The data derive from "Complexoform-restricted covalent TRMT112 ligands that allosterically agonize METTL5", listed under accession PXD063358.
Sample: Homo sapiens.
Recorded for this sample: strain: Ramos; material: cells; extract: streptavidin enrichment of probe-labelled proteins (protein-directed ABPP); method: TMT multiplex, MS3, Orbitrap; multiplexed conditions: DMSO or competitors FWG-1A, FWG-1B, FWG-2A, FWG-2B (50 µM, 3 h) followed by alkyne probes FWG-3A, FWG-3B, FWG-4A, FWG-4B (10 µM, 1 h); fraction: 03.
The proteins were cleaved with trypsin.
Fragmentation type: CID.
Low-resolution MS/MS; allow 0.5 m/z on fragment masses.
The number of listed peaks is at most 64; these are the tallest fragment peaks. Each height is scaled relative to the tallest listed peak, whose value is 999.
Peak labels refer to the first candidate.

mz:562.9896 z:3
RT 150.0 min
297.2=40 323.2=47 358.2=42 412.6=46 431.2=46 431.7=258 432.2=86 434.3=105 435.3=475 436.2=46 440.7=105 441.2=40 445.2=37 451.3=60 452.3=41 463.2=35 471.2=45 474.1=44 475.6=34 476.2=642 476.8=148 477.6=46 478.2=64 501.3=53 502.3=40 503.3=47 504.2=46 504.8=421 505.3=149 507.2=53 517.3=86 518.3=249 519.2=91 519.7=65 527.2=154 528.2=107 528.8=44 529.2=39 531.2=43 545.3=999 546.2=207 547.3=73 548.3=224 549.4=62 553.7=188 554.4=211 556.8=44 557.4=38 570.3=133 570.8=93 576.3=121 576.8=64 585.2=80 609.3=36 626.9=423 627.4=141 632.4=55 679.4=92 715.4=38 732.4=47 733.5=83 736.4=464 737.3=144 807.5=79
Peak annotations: y3 at 435.3, y4 at 548.3, y5 at 679.4, y6 at 736.4, y7 at 807.5, b3 at 632.4, b4 at 733.5, b6(2+) at 476.2, b7(2+) at 504.8, b8(2+) at 570.3, b9(2+) at 626.9, b2-H2O at 501.3, y3 13C at 436.2, y4 13C at 549.4, y6 13C at 737.3
Sequences that fit:
- (tmtpro)-TLITFAGMIPYR | very strong, 99%
PTMs: a TMTpro tag on the N-terminus; Elemental formula: C73[13C]7H128N16[15N]2O19S; Intensity explained: 41%; Backbone bonds with an ion: 7 of 11; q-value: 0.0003; From protein: Nuclear pore complex protein Nup93 (NUP93, Q8N1F7); Residues: 791-802; Organism: Homo sapiens; Residues the ladder does not order: T1-I3, P10-R12